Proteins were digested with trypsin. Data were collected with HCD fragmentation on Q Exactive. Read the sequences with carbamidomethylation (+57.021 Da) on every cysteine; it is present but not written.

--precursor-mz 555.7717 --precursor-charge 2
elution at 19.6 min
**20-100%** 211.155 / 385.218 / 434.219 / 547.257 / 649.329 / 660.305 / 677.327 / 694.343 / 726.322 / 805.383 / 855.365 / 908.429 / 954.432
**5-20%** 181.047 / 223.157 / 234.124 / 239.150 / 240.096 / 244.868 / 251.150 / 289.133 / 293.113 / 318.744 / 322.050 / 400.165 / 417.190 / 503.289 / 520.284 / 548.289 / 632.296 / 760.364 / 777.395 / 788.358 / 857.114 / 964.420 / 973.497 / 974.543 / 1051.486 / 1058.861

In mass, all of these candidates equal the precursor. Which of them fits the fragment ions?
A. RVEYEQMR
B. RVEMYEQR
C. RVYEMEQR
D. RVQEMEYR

It is A, RVEYEQMR. For the b and y ions, the match counts are 8 for A, 4 for B, 3 for C and 2 for D.

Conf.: 99%
Identified fragments:
434.219: y3
726.322: y5
855.365: y6
954.432: y7
385.218: b3
548.289: b4
677.327: b5
805.383: b6
289.133: y2-NH3
417.190: y3-NH3
239.150: b2-NH3
660.305: b5-NH3
788.358: b6-NH3
520.284: a4
649.329: a5
547.257: precursor-NH3++
293.113: int(EY)